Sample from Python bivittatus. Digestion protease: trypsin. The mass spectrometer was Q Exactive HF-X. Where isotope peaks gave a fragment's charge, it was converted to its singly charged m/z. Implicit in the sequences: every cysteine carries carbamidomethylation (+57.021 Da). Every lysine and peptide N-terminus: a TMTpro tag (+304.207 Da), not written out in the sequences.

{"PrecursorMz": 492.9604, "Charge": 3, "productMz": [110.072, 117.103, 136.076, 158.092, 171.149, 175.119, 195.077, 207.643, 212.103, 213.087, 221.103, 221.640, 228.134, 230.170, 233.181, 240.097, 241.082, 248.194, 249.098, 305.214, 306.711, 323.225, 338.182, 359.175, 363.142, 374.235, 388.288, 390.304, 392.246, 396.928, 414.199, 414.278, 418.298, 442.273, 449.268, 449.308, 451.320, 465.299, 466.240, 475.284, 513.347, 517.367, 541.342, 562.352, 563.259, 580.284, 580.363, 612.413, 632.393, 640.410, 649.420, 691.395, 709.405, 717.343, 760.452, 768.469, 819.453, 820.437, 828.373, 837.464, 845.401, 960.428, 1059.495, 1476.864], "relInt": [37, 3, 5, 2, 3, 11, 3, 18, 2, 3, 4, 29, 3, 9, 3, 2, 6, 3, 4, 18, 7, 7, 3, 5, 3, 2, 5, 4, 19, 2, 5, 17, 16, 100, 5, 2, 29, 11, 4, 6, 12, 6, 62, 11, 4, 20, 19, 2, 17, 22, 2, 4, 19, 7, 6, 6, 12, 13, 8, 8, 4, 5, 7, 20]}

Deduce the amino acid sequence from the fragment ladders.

Precursor m/z 492.9604, charge 3+, neutral mass 1475.859 Da.

Stepping through the y ions from the C-terminus, beginning from water plus a proton (19.018):
y1 451.320: +432.302 = K(+304.21)
y2 580.363: +129.043 = E
y3 709.405: +129.042 = E
y4 837.464: +128.059 = Q
MH+ - last y ion: 639.40 = an open gap

From the N-terminus, the b series, with one proton (1.007) as its origin:
b1 442.273: +441.266 = H with the terminal +304.21
b2 541.342: +99.069 = V
b3 640.410: +99.068 = V
b4 768.469: +128.059 = Q
Remainder from the last b ion to MH+ minus water: 690.39 = an open gap

This spectrum was matched to HVVQEEK, which has a computed mass of 1475.859 Da.

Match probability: 99%
Interpreted peaks: immonium H at 110.072; b1^2 at 221.640; VQ internal at 228.134; intact tag at 305.214; a1 at 414.278; b1 at 442.273; y1 at 451.320; a2 at 513.347; b2 at 541.342; y2-H2O at 562.352; y2 at 580.363; a3 at 612.413; b3 at 640.410; y3-H2O at 691.395; y3 at 709.405; b4 at 768.469; y4-H2O at 819.453; y4-NH3 at 820.437; y4 at 837.464; p at 1476.864